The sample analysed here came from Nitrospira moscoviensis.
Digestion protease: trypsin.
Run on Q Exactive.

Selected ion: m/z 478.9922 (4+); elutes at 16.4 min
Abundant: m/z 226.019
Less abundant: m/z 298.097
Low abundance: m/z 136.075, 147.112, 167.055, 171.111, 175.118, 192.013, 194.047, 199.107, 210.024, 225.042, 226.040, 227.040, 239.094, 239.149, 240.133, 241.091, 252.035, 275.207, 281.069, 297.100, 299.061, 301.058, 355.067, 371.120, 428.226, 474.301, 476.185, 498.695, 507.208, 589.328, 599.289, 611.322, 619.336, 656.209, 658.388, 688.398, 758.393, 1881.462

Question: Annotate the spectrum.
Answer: 147.112 -> y1 | 275.207 -> y2 | 474.301 -> y4 | 589.328 -> y5 | 688.398 -> y6 | 298.097 -> b2 | 656.209 -> b6 | 507.208 -> b9++ | 498.695 -> b9-NH3++

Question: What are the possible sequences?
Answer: C(cam)HDGADKTQIVVDAQKK
Reliability: secure

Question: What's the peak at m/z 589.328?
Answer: The signal at m/z 589.328 corresponds to y5, namely the last 5 residues (DAQKK), charge 1+.

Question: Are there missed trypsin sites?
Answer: 2; cleavage was missed after K7 and K16.

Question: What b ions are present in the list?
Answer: b2, b6 and b9.

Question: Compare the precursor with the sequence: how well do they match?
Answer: Theoretical m/z = 478.9941, thus error = -3.9 ppm.